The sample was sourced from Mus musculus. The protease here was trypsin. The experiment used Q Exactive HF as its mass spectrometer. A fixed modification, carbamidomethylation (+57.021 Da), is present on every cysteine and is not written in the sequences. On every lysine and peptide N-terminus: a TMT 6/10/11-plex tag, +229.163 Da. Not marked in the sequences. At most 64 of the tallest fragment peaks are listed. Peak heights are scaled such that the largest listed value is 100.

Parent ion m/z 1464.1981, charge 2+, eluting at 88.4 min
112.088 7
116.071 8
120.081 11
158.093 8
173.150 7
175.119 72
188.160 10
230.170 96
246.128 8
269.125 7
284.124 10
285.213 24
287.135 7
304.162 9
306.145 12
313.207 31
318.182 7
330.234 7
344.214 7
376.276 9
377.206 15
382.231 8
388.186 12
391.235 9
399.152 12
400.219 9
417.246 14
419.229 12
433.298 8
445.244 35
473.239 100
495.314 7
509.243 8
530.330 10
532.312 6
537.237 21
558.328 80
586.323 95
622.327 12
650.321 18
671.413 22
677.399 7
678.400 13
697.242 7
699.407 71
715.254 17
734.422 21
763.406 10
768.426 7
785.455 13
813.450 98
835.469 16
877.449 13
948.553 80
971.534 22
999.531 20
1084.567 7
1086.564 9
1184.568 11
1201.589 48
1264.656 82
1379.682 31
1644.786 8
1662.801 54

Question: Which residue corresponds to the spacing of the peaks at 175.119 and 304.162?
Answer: Gap 129.043: glutamate (E), residue mass 129.043.

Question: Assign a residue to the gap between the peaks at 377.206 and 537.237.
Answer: Delta = 160.031; match: cysteine (C) with carbamidomethylation (residue mass 160.031).

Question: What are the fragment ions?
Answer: y1 +R (175.119), y2 +E (304.162), y3 +I (417.246), y4 +I (530.330), y5 +F (677.399), y6 +G (734.422), y7 +T (835.469), y8 +I (948.553), y12 (1264.656), y13 +D (1379.682), y16 +PAD (1662.801), b1 +M(ox) (377.206), b2 +C (537.237), b3 +L (650.321), b4 +L (763.406), b5 +N (877.449), y1-NH3 (158.093), y2-NH3 (287.135), y3-NH3 (400.219), y16-H2O (1644.786), b2-CH4SO (473.239), b3-CH4SO (586.323), b4-CH4SO (699.407), b5-CH4SO (813.450), b6-CH4SO (999.531), b7-CH4SO (1086.564), b8-CH4SO (1201.589), a2 (509.243), a3 (622.327), internal DPA (284.124), internal TGF (306.145), internal GFI (318.182), internal DPAD (399.152), internal ITGF (419.229), Imm-R-NH3 (112.088), Imm-F (120.081), tag ion (230.170)

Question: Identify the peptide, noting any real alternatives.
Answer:
  M(ox)CLLNWSDPADDGGSDITGFIIER: 0.99